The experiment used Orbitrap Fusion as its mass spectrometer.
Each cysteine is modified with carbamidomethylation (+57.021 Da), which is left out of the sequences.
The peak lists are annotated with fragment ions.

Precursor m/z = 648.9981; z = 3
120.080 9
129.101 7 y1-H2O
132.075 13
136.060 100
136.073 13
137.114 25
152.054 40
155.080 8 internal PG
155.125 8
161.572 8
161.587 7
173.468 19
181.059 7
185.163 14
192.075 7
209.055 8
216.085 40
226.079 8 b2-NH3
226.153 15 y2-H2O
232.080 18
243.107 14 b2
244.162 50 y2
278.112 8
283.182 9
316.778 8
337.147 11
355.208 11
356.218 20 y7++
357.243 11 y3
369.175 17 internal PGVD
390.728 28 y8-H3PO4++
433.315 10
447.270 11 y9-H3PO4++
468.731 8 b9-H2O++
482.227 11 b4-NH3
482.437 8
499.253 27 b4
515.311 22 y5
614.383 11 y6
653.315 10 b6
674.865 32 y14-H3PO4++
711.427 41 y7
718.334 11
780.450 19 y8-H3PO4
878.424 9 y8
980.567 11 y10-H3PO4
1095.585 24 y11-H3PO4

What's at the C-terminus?
Lysine, K.

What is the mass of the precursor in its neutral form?
Mass (neutral) 1943.972 Da, computed as (m/z − 1.00728) × 3.

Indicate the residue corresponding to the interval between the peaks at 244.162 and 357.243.
A difference of 113.081 is observed; it matches leucine or isoleucine (L/I), residue mass 113.084.

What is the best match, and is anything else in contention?
NQKQPGVDSLS[+79.9663]PVASLPK (secure)